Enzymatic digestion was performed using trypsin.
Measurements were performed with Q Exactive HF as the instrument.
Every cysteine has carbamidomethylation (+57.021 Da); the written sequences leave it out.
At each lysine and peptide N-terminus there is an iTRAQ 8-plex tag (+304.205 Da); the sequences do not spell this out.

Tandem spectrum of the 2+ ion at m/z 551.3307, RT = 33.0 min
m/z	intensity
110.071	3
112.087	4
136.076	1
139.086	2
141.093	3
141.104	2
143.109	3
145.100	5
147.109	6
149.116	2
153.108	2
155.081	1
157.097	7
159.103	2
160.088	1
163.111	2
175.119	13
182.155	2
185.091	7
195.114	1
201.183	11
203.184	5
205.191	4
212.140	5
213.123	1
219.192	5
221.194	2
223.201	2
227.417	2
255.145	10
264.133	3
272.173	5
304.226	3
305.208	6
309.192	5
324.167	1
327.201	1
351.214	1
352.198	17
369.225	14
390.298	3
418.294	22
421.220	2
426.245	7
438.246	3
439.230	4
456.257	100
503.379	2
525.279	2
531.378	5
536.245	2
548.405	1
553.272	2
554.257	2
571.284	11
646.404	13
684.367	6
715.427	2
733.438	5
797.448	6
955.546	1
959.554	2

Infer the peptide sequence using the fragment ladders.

The 2+ precursor ion, m/z 551.3307, has neutral mass 1100.647 Da.

Beginning at water plus a proton (19.018), read the y ions from the C-terminus:
y1 175.119: +156.101 = R
y2 272.173: +97.054 = P
y3 369.225: +97.052 = P
y4 456.257: +87.032 = S
y5 571.284: +115.027 = maybe D
y6 684.367: +113.083 = L/I
From the final y ion to the full peptide (MH+): 417.29 = L/I with the terminal +304.21

b-ion series, N-terminus onward, starting at 1.007 (a proton):
b1 418.294: +417.287 = L/I with the terminal +304.21
b2 531.378: +113.084 = L/I
b3 646.404: +115.026 = maybe D
b4 733.438: +87.034 = S
Whole peptide (MH+, less water) minus the last b ion: 350.21 = an open gap

Result: LL<gap 115.026>SPPR, incomplete where a mass is shown. I and L are not distinguished.

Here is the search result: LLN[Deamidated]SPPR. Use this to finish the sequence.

115.026: N[Deamidated], 115.027 by calculation
Total: 1100.650 Da calculated, 1100.647 Da from the precursor.

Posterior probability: 98%
Peak annotations: imm. R-NH3 112.087, internal SP-CO 157.097, y1 175.119, internal SP 185.091, internal PP 195.114, y2-NH3 255.145, y2 272.173, y3-H2O 351.214, y3-NH3 352.198, y3 369.225, a1 390.298, b1 418.294, y4-H2O 438.246, y4-NH3 439.230, y4 456.257, a2 503.379, b2 531.378, y5-H2O 553.272, y5-NH3 554.257, y5 571.284, b3 646.404, y6 684.367, b4-H2O 715.427, b4 733.438